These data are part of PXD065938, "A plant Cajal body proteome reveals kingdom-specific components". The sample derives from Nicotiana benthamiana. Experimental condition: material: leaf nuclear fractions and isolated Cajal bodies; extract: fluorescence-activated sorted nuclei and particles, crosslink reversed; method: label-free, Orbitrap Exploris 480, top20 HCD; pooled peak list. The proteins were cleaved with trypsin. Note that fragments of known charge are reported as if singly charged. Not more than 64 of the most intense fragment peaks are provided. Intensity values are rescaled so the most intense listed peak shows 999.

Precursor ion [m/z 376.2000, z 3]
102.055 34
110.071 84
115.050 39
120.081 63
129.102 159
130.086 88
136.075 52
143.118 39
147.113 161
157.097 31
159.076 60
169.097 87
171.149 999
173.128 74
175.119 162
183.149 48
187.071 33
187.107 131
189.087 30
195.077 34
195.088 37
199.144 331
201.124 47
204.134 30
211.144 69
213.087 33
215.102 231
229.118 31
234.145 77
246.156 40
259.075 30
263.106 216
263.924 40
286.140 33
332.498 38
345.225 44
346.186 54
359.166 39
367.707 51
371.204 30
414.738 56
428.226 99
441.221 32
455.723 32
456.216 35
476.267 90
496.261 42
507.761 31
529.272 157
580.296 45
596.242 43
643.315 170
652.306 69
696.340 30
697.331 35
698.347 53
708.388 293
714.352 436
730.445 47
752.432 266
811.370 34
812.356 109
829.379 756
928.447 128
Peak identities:
147.113 → y1
234.145 → y2
371.204 → y3
428.226 → y4
529.272 → y5
643.315 → y6
714.352 → y7
829.379 → y8
928.447 → y9
199.144 → b2
129.102 → y1-H2O
130.086 → y1-NH3
696.340 → y7-H2O
697.331 → y7-NH3
811.370 → y8-H2O
812.356 → y8-NH3
455.723 → y9-H2O^2
456.216 → y9-NH3^2
171.149 → a2
159.076 → int. TG
187.071 → int. DA
187.107 → int. VD-CO
195.088 → int. GH
215.102 → int. VD
286.140 → int. VDA
110.071 → immonium H
Best match: VVVDANTGHSK
Probability: 99%
Modifications: none | Elemental formula: C47H79N15O17 | Monoisotopic mass: 1125.5778 Da | Error: +0.3 ppm | Share of listed intensity explained: 64% | Bonds covered: 9 of 10